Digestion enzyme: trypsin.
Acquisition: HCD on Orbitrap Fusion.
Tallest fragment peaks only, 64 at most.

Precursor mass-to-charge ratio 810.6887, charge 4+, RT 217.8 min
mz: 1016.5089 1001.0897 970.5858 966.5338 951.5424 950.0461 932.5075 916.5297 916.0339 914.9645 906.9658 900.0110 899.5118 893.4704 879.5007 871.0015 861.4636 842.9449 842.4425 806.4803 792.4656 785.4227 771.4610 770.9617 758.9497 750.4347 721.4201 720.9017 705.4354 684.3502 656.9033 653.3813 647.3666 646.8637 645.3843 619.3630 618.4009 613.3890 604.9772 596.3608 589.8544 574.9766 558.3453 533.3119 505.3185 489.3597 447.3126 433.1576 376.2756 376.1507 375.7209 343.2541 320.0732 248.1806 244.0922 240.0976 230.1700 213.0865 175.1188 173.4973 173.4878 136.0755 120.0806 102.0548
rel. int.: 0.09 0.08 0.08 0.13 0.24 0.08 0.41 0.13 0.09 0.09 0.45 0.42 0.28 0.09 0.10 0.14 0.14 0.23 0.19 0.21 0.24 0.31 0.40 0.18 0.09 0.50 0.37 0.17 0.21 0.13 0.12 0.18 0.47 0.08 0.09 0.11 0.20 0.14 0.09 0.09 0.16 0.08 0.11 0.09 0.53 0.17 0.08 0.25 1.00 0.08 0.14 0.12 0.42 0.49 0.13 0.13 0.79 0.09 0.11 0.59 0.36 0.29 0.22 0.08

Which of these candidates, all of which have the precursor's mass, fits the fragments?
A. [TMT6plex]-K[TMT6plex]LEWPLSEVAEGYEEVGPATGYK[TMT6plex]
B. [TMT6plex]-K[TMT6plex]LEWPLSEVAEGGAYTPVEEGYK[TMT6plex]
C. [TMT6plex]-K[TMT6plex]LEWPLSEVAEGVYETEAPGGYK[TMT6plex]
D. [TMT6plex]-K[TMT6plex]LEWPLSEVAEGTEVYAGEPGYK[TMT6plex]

Option C: [TMT6plex]-K[TMT6plex]LEWPLSEVAEGVYETEAPGGYK[TMT6plex]. In terms of matched b and y ions, the counts are 9 for A, 9 for B, 12 for C and 10 for D.

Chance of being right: 98%
Peak labels: 102.0548 imm(E), 136.0755 imm(Y), 230.1700 intact tag, 375.7209 y5++, 376.2756 y1, 596.3608 y3, 613.3890 b6++, 653.3813 y4, 656.9033 b7++, 721.4201 b8++, 750.4347 y5, 770.9617 b9++, 806.4803 b10++, 871.0015 b11++, 899.5118 b12++, 900.0110 b12++ M+1, 932.5075 y7-H2O